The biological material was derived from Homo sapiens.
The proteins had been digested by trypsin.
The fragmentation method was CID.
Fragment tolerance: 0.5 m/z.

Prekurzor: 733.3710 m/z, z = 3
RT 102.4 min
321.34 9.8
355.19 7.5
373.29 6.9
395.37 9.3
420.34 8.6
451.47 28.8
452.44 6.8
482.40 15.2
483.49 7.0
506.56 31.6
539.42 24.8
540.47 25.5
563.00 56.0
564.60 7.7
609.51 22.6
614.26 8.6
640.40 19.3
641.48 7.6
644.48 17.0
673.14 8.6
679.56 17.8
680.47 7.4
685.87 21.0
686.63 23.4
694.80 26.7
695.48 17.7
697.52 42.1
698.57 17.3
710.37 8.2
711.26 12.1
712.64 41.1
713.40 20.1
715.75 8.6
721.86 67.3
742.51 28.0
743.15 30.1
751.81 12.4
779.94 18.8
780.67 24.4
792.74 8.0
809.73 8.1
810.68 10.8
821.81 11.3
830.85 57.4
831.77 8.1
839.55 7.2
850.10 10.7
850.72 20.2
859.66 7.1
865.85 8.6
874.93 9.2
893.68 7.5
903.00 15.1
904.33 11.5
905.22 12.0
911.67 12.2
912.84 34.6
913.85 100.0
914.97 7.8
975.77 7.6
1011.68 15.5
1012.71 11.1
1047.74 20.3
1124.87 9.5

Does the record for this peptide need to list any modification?
Yes. What should be reported: a TMTpro tag on the N-terminus.

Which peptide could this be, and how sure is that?
[TMTpro]-AEDYEVLYTIGTGSYGR, 99%

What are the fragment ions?
395.37 [y3]; 482.40 [y4]; 539.42 [y5]; 640.40 [y6]; 697.52 [y7]; 810.68 [y8]; 911.67 [y9]; 1011.68 [b6]; 506.56 [b6 2+]; 1124.87 [b7]; 563.00 [b7 2+]; 751.81 [b10 2+]; 779.94 [b11 2+]; 830.85 [b12 2+]; 679.56 [y7-H2O]; 821.81 [b12-H2O 2+]; 850.10 [b13-H2O 2+]; 641.48 [y6 13C]; 698.57 [y7 13C]

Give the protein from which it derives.
Serine/threonine-protein kinase Nek2 (NEK2, P51955), residues 5 to 21.